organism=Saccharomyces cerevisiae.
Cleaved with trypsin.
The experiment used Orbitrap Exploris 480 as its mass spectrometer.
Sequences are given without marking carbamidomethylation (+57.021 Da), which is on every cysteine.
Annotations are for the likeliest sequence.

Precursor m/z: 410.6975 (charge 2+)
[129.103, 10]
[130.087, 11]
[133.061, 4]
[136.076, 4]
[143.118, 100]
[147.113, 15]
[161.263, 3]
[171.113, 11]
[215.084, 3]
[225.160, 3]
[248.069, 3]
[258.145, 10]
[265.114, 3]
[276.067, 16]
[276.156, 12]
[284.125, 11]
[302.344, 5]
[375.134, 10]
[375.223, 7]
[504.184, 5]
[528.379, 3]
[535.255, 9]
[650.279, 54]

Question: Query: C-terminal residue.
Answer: Lysine, written K.

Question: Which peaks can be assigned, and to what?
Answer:
y1-18	129.103
y1-17	130.087
a2	143.118
y1	147.113
b2	171.113
int DC-28	248.069
a3	258.145
int DC	276.067
y2	276.156
int DCV	375.134
y3	375.223
y4	535.255
y5	650.279

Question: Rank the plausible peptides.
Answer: GIDCVEK 99%

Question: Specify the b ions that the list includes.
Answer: b2.